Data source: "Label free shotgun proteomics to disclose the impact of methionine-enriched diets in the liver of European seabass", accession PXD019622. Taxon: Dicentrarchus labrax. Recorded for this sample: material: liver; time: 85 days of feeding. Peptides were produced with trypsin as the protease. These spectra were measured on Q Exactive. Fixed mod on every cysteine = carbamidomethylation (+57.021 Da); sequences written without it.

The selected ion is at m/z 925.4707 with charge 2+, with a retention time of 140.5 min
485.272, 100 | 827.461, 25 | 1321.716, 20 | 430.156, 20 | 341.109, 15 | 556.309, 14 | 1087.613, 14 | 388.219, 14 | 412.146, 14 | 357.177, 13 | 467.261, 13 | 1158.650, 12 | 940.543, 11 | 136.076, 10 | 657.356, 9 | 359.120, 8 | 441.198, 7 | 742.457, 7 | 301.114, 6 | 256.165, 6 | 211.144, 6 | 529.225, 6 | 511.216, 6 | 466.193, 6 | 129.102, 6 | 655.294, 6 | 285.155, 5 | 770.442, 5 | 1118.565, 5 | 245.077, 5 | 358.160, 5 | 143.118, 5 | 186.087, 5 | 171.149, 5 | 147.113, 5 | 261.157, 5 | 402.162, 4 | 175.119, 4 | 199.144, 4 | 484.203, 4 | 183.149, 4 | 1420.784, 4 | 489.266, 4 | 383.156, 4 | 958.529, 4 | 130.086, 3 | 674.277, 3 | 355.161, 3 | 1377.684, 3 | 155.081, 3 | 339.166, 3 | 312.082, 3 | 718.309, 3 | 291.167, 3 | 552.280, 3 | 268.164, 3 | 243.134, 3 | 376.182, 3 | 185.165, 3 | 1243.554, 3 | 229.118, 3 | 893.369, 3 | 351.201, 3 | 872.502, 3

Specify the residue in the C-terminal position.
Lysine, written K.

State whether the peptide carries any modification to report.
None to report.

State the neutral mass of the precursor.
The m/z less the proton mass (1.00728), all multiplied by 2, is 1848.927 Da.

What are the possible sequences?
EDNAVYAFLGLTAPPGSK (confidence 99%)

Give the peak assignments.
- y(1)-18, 129.102
- y(1)-17, 130.086
- immonium Y, 136.076
- y(1), 147.113
- internal-PG, 155.081
- internal-NA, 186.087
- b(2), 245.077
- internal-NAV, 285.155
- y(3), 291.167
- internal-DNA, 301.114
- internal-PPGS, 339.166
- b(3)-18, 341.109
- b(3), 359.120
- y(4), 388.219
- a(4), 402.162
- b(4)-18, 412.146
- b(4), 430.156
- y(5)-18, 467.261
- y(5), 485.272
- b(5)-18, 511.216
- b(5), 529.225
- y(6), 556.309
- y(7), 657.356
- b(6)-18, 674.277
- y(8), 770.442
- y(9), 827.461
- b(8)-17, 893.369
- y(10), 940.543
- y(11), 1087.613
- y(12), 1158.650
- y(13), 1321.716
- y(14), 1420.784

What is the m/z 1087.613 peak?
The signal at m/z 1087.613 corresponds to y(11), namely the last 11 residues (FLGLTAPPGSK), charge 1+.

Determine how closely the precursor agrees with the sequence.
The error is +0.6 ppm relative to the theoretical m/z of 925.4702.